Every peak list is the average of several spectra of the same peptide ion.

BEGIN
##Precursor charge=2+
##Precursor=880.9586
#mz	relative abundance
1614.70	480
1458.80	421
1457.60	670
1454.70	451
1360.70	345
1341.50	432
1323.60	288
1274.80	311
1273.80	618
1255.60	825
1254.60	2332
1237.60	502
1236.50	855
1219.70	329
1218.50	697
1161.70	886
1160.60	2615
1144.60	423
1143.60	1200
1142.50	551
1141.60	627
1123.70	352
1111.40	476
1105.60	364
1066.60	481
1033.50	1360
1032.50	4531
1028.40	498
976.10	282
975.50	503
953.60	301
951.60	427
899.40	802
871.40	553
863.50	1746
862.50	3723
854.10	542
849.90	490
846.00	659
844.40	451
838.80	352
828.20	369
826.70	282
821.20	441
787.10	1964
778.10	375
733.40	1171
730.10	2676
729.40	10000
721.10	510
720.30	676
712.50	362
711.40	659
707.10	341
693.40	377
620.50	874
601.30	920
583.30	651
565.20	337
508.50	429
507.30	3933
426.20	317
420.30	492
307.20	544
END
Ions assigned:
307.20	y2
420.30	y3
507.30	y4
620.50	y5
733.40	y6
862.50	y7
975.50	y8
1032.50	y9
1160.60	y10
1273.80	y11
1360.70	y12
787.10	y14 2+
601.30	b6
899.40	b9
1028.40	b10
1141.60	b11
1254.60	b12
1454.70	b14
1614.70	b15
844.40	y7-H2O
1143.60	y10-NH3
583.30	b6-H2O
711.40	b7-H2O
1123.70	b11-H2O
1236.50	b12-H2O
1323.60	b13-H2O
871.40	a9
729.40	b7 or y13 2+
712.50	b7-H2O isotope
863.50	y7 isotope
1033.50	y9 isotope
1142.50	b11 isotope
1144.60	y10-NH3 isotope
1161.70	y10 isotope
1255.60	b12 isotope
1274.80	y11 isotope
Call: STDPSLQGIELLSLC(cam)K [confident]
Molecular formula: C75H129N19O27S | Monoisotopic mass: 1759.9026 Da | Bond coverage: 13 of 15 | Source protein: Large ribosomal subunit protein uL11m (mrpl19, Q9UTK2) | Protein positions: 114-129 | Stretches of unproven order: S1-T2, D3-P4

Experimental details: The sample under study is from Schizosaccharomyces pombe. Peptides were fragmented with CID. Expect fragment mass errors of up to 0.5 m/z.